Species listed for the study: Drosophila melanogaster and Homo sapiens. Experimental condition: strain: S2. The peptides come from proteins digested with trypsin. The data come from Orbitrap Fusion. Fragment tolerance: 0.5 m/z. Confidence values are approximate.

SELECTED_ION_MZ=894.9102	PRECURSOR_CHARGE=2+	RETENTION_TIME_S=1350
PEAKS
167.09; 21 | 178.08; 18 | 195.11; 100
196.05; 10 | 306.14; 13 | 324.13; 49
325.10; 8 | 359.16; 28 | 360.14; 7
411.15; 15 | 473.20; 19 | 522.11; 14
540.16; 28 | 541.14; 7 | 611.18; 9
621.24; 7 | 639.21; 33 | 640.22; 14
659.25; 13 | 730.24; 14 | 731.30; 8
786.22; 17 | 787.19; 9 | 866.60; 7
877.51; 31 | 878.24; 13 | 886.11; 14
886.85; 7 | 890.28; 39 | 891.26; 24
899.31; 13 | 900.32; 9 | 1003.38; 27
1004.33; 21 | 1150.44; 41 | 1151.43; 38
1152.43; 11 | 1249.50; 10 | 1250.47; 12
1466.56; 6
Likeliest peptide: GHESEVFIC(+57.02)AWNPSR [99%]
Modified residues: carbamidomethylation on C9; Chemical formula: C78H113N23O24S; Calculated mass: 1787.8050 Da; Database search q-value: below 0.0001; Protein: F-box-like/WD repeat-containing protein ebi (ebi, Q95RJ9); Residues: 353-367; Taxon: Drosophila melanogaster; Order not shown by the fragments: P13-R15
Peak annotations: 167.09: a2; 195.11: b2; 306.14: b3-H2O; 324.13: b3; 359.16: y3; 360.14: y3 isotope; 411.15: b4; 473.20: y4; 522.11: b5-H2O; 540.16: b5; 541.14: b5 isotope; 611.18: a6; 621.24: b6-H2O; 639.21: b6; 640.22: b6 isotope; 659.25: y5; 730.24: y6; 731.30: y6 isotope; 786.22: b7; 787.19: b7 isotope; 866.60: y14 2+; 886.11: prec-H2O 2+; 886.85: prec-NH3 2+; 890.28: y7; 891.26: y7 isotope; 899.31: b8; 900.32: b8 isotope; 1003.38: y8; 1004.33: y8 isotope; 1150.44: y9; 1249.50: y10